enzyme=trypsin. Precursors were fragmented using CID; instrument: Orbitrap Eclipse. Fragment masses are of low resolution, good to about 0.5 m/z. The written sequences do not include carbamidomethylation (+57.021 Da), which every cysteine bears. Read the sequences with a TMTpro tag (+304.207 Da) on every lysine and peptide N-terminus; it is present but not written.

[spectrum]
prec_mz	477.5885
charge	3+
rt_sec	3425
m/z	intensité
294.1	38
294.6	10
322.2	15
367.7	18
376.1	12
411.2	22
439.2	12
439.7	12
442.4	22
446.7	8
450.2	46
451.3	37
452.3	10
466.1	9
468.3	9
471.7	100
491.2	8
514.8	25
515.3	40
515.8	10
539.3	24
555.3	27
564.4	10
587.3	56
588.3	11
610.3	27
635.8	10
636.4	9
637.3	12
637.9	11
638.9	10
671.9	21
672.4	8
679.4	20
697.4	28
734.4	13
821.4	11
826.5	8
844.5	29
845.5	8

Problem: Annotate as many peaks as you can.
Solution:
mz,ion
471.7,precursor-H2O^3
587.3,y_4
450.2,y_3
294.1,y_4^2
844.5,b_5
697.4,b_4
610.3,b_3
555.3,b_7^2
539.3,b_2
411.2,y_6^2
679.4,b_4-H2O
367.7,y_5^2
322.2,y_2
734.4,y_5
821.4,y_6
588.3,y_4+i
446.7,y_7^2
845.5,b_5+i
826.5,b_5-H2O
491.2,b_6^2

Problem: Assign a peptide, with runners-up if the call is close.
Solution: AYASFHQFR - firm

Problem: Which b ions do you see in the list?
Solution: b2, b3, b4, b5, b6 and b7.